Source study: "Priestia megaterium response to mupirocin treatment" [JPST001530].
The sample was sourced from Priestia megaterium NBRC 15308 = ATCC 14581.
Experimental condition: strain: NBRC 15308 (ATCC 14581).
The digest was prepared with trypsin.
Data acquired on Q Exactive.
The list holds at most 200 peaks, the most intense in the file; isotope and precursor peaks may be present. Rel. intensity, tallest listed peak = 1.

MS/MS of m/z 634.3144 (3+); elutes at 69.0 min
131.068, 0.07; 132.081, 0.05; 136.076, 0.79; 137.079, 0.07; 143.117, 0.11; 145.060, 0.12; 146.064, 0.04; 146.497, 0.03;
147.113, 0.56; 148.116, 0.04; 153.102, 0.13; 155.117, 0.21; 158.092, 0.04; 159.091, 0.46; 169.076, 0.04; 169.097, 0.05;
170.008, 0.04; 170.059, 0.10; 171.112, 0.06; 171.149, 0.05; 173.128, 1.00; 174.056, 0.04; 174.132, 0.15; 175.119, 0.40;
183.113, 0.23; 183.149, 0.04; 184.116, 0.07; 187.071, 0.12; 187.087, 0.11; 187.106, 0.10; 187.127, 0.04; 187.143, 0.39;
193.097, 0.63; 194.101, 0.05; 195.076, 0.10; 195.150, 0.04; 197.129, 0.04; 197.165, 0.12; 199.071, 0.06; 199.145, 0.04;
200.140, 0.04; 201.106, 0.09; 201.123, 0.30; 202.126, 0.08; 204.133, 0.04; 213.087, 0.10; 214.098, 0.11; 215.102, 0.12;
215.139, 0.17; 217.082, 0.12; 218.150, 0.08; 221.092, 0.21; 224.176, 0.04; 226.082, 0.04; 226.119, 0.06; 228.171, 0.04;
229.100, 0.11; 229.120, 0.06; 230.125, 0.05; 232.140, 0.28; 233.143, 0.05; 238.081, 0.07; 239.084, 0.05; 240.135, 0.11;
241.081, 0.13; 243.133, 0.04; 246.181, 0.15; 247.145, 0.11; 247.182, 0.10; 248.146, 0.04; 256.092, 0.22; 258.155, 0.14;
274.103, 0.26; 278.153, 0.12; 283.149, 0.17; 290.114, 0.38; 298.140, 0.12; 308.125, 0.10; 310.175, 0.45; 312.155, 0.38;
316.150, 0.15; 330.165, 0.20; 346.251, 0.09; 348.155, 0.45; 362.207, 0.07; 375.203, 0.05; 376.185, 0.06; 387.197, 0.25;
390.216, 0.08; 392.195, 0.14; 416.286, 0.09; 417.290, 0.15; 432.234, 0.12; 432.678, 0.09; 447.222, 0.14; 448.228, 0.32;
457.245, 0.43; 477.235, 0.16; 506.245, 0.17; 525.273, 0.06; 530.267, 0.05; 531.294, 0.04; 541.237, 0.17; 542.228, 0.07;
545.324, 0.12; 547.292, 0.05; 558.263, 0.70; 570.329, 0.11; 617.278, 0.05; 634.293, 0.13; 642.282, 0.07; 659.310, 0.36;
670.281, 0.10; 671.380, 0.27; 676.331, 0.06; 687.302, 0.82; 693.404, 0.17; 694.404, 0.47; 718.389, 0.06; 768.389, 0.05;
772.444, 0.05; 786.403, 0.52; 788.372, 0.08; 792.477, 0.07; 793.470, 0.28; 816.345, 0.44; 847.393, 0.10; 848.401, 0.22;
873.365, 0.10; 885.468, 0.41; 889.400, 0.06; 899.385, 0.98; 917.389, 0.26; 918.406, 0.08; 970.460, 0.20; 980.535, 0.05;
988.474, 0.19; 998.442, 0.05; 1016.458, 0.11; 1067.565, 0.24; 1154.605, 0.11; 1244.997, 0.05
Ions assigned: 136.076 Y immonium, 137.079 Y immonium isotope, 147.113 y1, 148.116 y1 isotope, 214.098 b4-NH3 2+, 258.155 b2, 298.140 internal VDT-H2O, 310.175 y2, 312.155 internal ETV-H2O, 316.150 internal VDT, 330.165 internal ETV, 362.207 internal TLF, 387.197 b3, 457.245 y3, 477.235 internal DTLF, 525.273 internal TLFY, 530.267 a5, 541.237 b5-NH3, 558.263 b5, 570.329 y4, 659.310 a6, 670.281 b6-NH3, 671.380 y5, 687.302 b6, 768.389 y6-H2O, 786.403 y6, 816.345 b7, 885.468 y7, 889.400 a8, 899.385 b8-H2O, 917.389 b8, 988.474 a9, 998.442 b9-H2O, 1016.458 b9, 1067.565 y9-H2O
Possible identities:
- RTEGNEETVVDTLFYK - 0.99
Mods: none
Formula: C83H129N21O30
Monoisotopic mass: 1899.9214 Da
Precursor mass error: -0.0 ppm
Matched intensity: 41%
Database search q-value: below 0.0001
Observed mass: 1899.921 Da
Residues the ladder does not order: R1-T2, G4-N5